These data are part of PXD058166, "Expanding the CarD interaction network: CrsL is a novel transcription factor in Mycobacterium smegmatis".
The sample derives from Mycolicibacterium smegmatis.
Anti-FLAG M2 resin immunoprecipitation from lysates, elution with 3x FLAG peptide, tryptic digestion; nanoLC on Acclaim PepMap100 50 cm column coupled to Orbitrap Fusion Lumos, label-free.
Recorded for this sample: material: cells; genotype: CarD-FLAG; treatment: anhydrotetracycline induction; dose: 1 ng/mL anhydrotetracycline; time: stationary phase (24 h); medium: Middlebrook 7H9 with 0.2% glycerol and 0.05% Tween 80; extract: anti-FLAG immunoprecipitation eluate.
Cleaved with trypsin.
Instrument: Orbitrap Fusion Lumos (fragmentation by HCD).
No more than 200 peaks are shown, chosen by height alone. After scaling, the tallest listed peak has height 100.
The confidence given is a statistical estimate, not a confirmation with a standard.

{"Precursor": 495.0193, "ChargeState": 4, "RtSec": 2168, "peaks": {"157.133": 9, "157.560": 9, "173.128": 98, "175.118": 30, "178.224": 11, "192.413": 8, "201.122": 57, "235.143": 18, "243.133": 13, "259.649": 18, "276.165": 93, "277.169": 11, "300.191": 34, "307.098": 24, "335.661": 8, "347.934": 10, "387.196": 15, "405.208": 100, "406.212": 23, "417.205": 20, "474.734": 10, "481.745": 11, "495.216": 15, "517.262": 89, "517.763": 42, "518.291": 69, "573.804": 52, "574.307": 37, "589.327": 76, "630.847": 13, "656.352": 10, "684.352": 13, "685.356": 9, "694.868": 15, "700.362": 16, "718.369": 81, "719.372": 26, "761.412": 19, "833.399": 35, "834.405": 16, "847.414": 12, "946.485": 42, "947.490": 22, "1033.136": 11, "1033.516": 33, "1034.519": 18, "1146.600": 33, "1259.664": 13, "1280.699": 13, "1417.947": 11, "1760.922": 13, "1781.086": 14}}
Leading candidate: TVVYPHHGAALIEAIETR [firm, 99%]
Elemental formula: C89H141N25O26 | Calculated monoisotopic mass: 1976.0480 Da | Share of listed intensity explained: 74% | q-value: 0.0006 | Source protein: RNA polymerase-binding transcription factor CarD (carD, A0R561) | Observed mass: 1976.048 Da | Cleavage: one end was not made by the enzyme | Order taken from the database: T1-V2, Y4-H6, H7-A9
Ions assigned:
* 173.128 = a2
* 175.118 = y1
* 201.122 = b2
* 243.133 = internal IE
* 259.649 = y4^2+
* 276.165 = y2
* 277.169 = y2 isotope
* 300.191 = b3
* 387.196 = y3-18
* 405.208 = y3
* 406.212 = y3 isotope
* 481.745 = b9^2+
* 517.262 = b10^2+
* 517.763 = b10^2+ isotope
* 518.291 = y4
* 573.804 = b11^2+
* 574.307 = b11^2+ isotope
* 589.327 = y5
* 694.868 = b13^2+
* 700.362 = y6-18
* 718.369 = y6
* 719.372 = y6 isotope
* 1033.516 = b10
* 1034.519 = b10 isotope
* 1146.600 = b11
* 1280.699 = y12